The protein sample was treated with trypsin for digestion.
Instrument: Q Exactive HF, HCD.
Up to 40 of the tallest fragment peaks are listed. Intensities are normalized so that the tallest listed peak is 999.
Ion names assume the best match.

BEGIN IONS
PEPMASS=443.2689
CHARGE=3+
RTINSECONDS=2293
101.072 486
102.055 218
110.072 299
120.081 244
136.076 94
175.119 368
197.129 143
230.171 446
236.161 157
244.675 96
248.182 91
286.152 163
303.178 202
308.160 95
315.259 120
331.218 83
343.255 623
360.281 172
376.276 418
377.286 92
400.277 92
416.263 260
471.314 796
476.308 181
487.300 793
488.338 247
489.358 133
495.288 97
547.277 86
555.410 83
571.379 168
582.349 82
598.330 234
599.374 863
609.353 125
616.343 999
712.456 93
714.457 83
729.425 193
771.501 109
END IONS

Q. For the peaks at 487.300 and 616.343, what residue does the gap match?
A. The residue matching the gap of 129.043 is glutamate (E), residue mass 129.043.

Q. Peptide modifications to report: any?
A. Yes. What should be reported: a TMT 6/10/11-plex tag on the N-terminus.

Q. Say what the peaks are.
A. 175.119 is y1; 303.178 is y2; 416.263 is y3; 487.300 is y4; 616.343 is y5; 729.425 is y6; 343.255 is b1; 471.314 is b2; 599.374 is b3; 712.456 is b4; 286.152 is y2-NH3; 598.330 is y5-H2O; 582.349 is b3-NH3; 315.259 is a1; 571.379 is a3; 101.072 is imm. Q; 102.055 is imm. E; 230.171 is intact tag

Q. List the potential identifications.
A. (tmt)-IQQLEALQR
Posterior probability: 99%
Other candidates: none